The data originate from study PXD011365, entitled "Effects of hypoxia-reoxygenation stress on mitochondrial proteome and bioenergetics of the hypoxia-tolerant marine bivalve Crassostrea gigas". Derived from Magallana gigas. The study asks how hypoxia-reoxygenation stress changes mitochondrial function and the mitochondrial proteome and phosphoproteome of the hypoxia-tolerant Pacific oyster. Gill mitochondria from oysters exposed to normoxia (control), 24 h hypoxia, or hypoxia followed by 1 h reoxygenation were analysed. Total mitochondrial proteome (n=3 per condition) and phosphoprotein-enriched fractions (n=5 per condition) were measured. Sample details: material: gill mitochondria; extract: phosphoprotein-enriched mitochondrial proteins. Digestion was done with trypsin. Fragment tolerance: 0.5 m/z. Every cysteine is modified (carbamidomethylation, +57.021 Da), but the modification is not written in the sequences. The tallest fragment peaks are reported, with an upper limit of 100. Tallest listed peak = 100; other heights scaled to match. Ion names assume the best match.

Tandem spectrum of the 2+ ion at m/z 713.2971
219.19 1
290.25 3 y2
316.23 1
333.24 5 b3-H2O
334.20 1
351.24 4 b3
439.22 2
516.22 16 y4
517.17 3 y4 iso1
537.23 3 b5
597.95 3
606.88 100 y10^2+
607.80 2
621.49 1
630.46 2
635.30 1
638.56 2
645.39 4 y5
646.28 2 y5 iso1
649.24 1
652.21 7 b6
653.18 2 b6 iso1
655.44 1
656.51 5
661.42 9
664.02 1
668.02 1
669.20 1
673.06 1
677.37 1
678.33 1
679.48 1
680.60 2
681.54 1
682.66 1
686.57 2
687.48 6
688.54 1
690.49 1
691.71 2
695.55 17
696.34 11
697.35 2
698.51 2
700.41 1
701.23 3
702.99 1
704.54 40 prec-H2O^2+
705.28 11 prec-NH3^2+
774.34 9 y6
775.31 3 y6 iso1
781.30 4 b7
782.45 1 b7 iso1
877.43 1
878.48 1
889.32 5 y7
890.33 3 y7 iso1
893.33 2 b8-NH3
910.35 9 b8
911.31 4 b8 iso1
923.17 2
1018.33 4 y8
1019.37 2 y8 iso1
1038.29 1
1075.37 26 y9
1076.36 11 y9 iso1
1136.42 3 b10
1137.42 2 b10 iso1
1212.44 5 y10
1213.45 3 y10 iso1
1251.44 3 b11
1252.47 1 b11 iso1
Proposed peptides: {"NVHGEDEEPEDR": "99%"}
PTMs: none
Elemental formula: C56H84N18O26
Precursor mass error: -0.5 ppm
Intensity explained: 75%
Bond coverage: 9 of 11
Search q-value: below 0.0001
Residues whose order the peaks leave open: N1-V2, P9-E10